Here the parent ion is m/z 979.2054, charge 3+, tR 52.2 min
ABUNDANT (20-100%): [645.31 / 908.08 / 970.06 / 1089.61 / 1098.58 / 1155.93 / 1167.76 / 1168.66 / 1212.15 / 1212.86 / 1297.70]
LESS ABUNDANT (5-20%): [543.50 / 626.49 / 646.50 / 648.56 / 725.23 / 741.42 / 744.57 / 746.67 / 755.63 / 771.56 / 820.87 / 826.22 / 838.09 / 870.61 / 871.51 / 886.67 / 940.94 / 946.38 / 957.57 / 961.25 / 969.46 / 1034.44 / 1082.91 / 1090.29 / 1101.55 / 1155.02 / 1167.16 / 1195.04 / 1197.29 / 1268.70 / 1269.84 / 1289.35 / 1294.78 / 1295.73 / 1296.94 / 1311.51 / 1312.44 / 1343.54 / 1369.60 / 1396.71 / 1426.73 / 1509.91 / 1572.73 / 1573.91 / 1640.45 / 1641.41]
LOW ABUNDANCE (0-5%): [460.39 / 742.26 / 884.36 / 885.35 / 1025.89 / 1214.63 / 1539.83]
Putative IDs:
1. VDKGLLDQENGVQLMKPIADLDALLAR (0.99)
Formula: C128H219N35O41S
Theoretical neutral mass: 2934.5848 Da
Precursor error: +3.2 ppm
Bond coverage: 17 of 26
Identified fragments:
ion	m/z
y5+	543.50
y7+	771.56
y8+	886.67
y9+	957.57
y11+	1167.76
y12+	1295.73
y12++	648.56
y13+	1426.73
y14+	1539.83
y16++	884.36
y18++	969.46
y19++	1034.44
y20++	1098.58
y21++	1155.93
y22++	1212.15
y24++	1297.70
y25+++	908.08
b6+	626.49
b7+	741.42
b13+	1396.71
b14+	1509.91
b14++	755.63
b15++	820.87
b22++	1197.29
b24++	1289.35
b12+ or y23++	1268.70
b7+ isotope	742.26
y11+ isotope	1168.66

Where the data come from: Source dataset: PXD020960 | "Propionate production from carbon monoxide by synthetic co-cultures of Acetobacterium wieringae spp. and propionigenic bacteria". The study's record names Acetobacterium wieringae and Anaerotignum neopropionicum DSM 3847. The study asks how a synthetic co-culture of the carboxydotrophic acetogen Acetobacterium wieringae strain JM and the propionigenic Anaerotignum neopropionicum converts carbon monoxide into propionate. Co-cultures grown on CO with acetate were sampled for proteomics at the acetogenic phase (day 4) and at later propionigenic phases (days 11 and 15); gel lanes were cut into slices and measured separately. Experimental condition: strain: Acetobacterium wieringae strain JM + Anaerotignum neopropionicum DSM 3847; material: cell pellet; treatment: carbon monoxide with 20 mM acetate; medium: basal medium with 1 mM formate, 0.1 g/L yeast extract, 20 mM acetate, CO/N2/CO2 (50:30:20) headspace; time: day 4; extract: SDS lysate, in-gel trypsin digest; fraction: gel slice 2. Enzyme used for proteolysis: trypsin. Instrument: LTQ Orbitrap (fragmentation by CID). Expect fragment mass errors of up to 0.5 m/z.